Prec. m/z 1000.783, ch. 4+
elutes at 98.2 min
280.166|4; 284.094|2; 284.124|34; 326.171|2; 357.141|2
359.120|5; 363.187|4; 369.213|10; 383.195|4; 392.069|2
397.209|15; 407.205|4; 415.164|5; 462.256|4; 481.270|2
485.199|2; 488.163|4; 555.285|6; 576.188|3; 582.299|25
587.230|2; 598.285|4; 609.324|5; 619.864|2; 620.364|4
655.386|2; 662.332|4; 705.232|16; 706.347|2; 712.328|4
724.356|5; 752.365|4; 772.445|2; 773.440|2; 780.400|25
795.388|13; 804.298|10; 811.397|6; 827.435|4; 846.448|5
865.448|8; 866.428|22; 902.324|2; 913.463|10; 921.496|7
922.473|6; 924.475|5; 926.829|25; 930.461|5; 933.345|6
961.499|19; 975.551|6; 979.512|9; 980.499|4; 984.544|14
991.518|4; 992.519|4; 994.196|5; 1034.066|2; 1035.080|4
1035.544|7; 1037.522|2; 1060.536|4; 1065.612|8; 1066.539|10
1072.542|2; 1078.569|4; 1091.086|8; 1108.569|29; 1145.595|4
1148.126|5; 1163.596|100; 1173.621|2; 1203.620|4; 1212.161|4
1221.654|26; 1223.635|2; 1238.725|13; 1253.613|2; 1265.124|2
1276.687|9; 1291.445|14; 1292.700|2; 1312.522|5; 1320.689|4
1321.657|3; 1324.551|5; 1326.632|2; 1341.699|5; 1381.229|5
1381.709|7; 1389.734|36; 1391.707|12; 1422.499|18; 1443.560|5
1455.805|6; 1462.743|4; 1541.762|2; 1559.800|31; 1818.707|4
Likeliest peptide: SVGIKDVFDFIPGSDQLNVISC(cam)QGLAPSQGRPGLSLVK at M+1
Confidence: 60%
Interpreted peaks: 1238.725 = y12, 619.864 = y12(2+), 655.386 = y13(2+), 984.544 = y19(2+), 1034.066 = y20(2+), 1091.086 = y21(2+), 846.448 = y24(3+), 1389.734 = y27(2+), 926.829 = y27(3+), 961.499 = b9, 1108.569 = b10, 1221.654 = b11, 1462.743 = b14, 975.551 = y19-H2O(2+), 1381.229 = y27-NH3(2+), 1203.620 = b11-H2O, 1559.800 = b15-H2O, 780.400 = b15-H2O(2+), 357.141 = internal PGSD, 369.213 = internal LAPS, 485.199 = internal PGSDQ, 598.285 = internal PGSDQL, 620.364 = y12(2+) iso1

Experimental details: In terms of species, the sample is from Homo sapiens. Recorded for this sample: material: lung tissue; clinical group: adjacent non-malignant lung tissue; method: nanoLC-MS/MS, Q Exactive Plus, data-dependent, label-free. Peptides were fragmented with HCD.